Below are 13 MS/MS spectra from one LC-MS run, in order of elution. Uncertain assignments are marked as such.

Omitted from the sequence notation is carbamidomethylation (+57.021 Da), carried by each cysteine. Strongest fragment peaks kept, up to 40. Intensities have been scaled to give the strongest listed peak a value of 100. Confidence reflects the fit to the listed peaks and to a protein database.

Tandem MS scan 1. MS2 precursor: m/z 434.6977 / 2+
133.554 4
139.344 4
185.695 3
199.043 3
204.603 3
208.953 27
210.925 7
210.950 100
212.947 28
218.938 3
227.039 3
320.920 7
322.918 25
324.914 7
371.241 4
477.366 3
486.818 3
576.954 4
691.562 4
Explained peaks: -
Top hit: no reliable match

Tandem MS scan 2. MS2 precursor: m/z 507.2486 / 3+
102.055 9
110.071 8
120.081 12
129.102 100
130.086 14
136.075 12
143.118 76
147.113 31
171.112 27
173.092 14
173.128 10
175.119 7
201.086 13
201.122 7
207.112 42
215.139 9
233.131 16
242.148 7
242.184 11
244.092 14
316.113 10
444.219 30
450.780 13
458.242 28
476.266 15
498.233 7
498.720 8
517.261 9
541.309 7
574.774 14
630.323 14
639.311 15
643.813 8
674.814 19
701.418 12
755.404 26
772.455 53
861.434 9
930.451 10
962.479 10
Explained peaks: -
Top hit: none found

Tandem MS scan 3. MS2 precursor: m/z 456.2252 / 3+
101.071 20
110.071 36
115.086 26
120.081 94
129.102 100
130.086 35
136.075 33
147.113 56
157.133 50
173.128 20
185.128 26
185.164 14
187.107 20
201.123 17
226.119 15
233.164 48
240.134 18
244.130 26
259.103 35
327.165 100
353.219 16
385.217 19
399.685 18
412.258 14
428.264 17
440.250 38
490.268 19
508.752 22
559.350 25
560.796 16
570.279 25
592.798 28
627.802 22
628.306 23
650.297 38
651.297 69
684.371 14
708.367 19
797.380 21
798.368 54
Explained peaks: -
Top hit: unidentified

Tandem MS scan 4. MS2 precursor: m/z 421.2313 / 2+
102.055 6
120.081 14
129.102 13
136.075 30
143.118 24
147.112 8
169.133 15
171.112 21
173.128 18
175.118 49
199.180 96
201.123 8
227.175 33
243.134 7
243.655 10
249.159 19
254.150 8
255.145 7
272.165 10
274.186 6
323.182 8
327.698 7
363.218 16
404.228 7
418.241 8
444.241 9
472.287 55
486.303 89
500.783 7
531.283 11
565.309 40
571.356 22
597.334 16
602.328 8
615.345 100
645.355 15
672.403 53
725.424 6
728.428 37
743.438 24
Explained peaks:
y1 175.118
y4 418.241
y5 565.309
a2 249.159
immonium F 120.081
immonium Y 136.075
Top hit: IYFATAR - 60%
Further peaks fit a co-eluting peptide: VATVSLPR, charge 2, m/z 421.76; its peaks: b2 171.112, y4 472.287, y5 571.356, y6 672.403, y7 743.438

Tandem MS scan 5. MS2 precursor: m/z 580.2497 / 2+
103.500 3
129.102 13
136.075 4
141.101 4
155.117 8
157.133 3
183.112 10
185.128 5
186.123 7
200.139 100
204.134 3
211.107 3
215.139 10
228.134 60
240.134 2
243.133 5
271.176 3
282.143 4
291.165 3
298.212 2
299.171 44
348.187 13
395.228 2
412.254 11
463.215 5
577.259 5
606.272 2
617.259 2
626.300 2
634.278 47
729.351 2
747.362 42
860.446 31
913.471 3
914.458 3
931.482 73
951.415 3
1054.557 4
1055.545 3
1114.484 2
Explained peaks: -
Top hit: no peptide assigned
Part of the spectrum fits: NIALLGNDGSGK, charge 2, m/z 579.81; its peaks: y2 204.134, b2 228.134, y3 291.165, b3 299.171, y4 348.187, b4 412.254, y5 463.215, y6 577.259, y7 634.278, y8 747.362, y9 860.446, y10 931.482

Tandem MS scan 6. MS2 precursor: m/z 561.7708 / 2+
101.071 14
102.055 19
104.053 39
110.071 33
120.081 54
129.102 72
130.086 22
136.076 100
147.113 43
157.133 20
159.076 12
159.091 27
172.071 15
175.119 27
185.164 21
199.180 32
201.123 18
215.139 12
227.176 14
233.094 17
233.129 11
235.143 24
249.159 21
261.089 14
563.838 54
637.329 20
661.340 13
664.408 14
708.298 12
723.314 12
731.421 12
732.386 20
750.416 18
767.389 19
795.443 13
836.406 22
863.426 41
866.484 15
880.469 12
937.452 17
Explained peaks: -
Top hit: none found

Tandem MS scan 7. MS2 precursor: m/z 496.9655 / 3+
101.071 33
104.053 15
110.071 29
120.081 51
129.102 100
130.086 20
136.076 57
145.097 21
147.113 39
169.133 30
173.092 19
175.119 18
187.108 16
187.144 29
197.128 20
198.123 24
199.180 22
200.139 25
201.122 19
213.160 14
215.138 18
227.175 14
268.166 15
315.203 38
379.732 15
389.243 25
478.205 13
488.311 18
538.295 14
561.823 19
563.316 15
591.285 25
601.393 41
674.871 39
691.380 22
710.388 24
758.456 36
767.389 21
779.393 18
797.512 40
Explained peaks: -
Top hit: unknown

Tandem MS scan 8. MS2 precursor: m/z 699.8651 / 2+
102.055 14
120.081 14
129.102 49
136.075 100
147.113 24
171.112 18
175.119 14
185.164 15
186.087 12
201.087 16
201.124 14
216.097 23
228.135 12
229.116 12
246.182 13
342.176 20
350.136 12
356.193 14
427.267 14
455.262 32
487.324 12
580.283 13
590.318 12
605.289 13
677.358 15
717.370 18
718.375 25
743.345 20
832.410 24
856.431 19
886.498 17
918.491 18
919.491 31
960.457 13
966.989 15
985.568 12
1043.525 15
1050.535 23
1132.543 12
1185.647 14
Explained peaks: -
Top hit: no confident match

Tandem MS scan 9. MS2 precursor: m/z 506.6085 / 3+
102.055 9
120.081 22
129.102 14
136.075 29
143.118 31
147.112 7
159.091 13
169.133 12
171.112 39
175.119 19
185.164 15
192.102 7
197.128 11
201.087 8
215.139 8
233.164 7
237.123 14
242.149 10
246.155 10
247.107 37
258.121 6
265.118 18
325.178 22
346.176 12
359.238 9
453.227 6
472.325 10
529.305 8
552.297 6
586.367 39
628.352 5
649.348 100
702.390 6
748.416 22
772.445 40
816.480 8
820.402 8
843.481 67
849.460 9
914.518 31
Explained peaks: -
Top hit: none found
Part of the spectrum fits: VAAWNLLAR, charge 2, m/z 507.30; its peaks: b2 171.112, y1 175.119, b3 242.149, y2 246.155, y3 359.238, y4 472.325, y5 586.367, y6 772.445, y7 843.481, y8 914.518

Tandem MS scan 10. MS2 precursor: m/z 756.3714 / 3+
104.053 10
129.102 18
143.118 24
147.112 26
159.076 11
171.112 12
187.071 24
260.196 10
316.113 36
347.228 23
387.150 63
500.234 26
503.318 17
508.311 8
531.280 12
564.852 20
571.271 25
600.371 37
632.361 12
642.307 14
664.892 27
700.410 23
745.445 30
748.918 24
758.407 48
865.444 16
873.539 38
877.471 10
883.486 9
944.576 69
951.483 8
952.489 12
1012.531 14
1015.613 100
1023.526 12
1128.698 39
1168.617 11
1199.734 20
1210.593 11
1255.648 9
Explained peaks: -
Top hit: not identified

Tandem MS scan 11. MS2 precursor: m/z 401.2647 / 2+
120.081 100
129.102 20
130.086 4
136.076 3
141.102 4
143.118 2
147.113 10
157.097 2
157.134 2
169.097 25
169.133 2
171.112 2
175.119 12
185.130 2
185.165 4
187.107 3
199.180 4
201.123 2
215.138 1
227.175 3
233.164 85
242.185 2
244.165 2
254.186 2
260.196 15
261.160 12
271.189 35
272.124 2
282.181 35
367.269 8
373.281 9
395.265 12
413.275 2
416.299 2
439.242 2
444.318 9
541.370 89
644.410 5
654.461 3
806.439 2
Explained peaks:
y1 147.113
y2 260.196
y3 373.281
y4 444.318
y5 541.370
y5^2 271.189
b2 261.160
y1-18 129.102
y1-17 130.086
y2-18 242.185
a2 233.164
PA-28 internal 141.102
AI-28 internal 157.134
PA internal 169.097
AI internal 185.130
IL-28 internal 199.180
IL internal 227.175
LPA internal 282.181
LPAI internal 395.265
immonium F 120.081
Top hit: FLPAILK - 95%

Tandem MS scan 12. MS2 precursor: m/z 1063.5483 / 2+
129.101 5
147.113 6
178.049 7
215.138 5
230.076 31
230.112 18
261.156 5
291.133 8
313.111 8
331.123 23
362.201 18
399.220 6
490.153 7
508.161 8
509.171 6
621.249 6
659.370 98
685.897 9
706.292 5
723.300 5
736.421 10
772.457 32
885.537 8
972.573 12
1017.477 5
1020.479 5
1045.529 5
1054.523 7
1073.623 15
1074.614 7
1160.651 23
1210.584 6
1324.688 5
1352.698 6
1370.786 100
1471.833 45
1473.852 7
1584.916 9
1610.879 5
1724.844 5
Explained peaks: -
Top hit: no peptide assigned

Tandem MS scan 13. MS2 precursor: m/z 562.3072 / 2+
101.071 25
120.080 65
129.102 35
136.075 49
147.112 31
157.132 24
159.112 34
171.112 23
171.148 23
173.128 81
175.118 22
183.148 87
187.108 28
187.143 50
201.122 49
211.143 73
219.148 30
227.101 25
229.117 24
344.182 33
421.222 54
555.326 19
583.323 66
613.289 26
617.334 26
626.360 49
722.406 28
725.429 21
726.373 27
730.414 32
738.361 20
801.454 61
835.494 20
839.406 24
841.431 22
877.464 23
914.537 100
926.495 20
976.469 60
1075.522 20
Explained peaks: -
Top hit: none found

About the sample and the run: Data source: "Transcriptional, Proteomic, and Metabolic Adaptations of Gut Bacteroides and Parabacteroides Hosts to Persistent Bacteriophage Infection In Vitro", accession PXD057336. The proteins underwent trypsin digestion. Which instrument and fragmentation? Orbitrap Exploris 480 and HCD.